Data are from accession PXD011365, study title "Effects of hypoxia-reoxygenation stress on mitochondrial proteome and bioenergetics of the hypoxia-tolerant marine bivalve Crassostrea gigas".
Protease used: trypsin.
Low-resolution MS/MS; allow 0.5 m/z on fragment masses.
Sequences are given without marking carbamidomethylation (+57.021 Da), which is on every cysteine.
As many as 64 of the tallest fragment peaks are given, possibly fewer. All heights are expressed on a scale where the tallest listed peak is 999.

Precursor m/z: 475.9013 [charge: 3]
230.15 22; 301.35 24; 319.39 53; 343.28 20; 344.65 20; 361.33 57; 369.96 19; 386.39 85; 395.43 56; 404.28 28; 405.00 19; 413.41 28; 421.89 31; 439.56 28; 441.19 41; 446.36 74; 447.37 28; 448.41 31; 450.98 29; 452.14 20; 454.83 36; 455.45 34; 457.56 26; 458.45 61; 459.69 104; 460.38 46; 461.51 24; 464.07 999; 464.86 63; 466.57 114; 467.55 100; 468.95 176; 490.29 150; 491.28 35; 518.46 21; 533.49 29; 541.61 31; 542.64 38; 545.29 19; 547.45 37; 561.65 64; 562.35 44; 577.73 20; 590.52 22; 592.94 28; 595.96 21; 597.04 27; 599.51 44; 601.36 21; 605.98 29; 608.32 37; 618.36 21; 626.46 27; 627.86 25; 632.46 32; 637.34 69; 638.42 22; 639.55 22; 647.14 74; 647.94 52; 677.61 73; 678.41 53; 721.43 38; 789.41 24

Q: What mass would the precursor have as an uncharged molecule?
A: The calculation (m/z − 1.00728) × 3 returns 1424.682 Da.

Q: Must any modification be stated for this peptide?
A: None.

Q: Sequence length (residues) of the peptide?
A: 11 residues.

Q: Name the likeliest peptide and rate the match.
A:
- ARPFESTFWER (very strong, 99%)

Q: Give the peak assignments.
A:
490.29	y3
637.34	y4
601.36	b5
789.41	b7
386.39	b7-H2O++
459.69	b8-H2O++
468.95	b8++ or y7-H2O++
491.28	y3 isotope
638.42	y4 isotope

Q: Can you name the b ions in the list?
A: b5 and b7.

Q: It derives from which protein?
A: Amine oxidase (maoA, Q70PK2), residues 479 to 489; number of other genes with the same peptide: 3.

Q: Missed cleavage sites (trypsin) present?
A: No, none.

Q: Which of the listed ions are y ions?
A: y3 and y4.